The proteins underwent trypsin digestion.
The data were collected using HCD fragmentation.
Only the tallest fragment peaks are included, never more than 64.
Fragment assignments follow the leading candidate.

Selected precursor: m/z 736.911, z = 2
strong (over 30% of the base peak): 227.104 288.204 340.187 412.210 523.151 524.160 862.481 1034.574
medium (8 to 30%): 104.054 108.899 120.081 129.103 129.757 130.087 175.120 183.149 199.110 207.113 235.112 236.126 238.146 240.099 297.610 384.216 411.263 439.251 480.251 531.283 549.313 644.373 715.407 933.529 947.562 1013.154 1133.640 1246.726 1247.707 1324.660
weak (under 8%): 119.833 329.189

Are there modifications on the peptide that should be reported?
No, none.

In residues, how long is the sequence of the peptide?
The peptide is 14 residues long.

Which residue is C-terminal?
R, arginine.

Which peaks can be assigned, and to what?
175.120 y1 +R
288.204 y2 +L
531.283 y5 +AGD
644.373 y6 +I
715.407 y7 +A
862.481 y8 +F
933.529 y9 +A
1034.574 y10 +T
1133.640 y11 +V
1246.726 y12 +L
227.104 b2 +PE
340.187 b3 +L
439.251 b4 +V
199.110 a2
411.263 a4
120.081 Imm-F

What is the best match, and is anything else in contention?
PELVTAFAIAGDLR
Probability: 0.99

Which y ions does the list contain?
y1, y2, y5, y6, y7, y8, y9, y10, y11 and y12.

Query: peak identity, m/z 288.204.
The ion observed at m/z 288.204 is y2. It represents the last 2 residues (LR), charge 1+.